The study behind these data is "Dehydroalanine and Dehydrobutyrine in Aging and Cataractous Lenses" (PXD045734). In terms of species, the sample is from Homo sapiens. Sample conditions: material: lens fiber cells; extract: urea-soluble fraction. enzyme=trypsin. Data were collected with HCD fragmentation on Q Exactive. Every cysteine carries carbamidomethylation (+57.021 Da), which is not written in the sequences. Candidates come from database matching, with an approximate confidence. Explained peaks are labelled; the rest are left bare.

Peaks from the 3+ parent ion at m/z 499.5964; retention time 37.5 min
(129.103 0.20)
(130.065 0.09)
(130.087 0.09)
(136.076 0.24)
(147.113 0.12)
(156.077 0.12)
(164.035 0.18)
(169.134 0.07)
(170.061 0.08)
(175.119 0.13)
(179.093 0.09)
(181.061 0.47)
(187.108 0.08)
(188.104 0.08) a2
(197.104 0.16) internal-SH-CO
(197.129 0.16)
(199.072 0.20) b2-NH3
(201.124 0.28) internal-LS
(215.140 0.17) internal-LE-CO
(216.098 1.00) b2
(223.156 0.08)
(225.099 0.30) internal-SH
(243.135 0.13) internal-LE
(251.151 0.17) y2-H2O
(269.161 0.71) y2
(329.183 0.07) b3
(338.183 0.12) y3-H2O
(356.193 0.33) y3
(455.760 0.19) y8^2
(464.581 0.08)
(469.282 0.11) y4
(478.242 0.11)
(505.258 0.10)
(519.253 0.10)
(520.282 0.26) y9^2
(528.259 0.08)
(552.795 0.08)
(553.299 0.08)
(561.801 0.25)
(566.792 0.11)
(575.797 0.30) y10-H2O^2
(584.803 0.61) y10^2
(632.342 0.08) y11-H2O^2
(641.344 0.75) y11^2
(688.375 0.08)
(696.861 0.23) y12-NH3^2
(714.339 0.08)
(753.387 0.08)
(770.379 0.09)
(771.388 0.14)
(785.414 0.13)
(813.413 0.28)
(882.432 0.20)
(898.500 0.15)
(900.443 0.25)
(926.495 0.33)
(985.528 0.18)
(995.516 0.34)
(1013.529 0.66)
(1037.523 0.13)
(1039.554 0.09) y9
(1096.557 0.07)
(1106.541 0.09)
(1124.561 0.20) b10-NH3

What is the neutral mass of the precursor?
The neutral mass is 1495.767 Da, from (m/z − 1.00728) × 3.

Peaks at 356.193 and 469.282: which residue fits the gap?
Between the peaks lies a gap of 113.089, matching leucine or isoleucine (L/I), for which the residue mass is 113.084.

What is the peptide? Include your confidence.
SQLEEGREVLSHL [very high]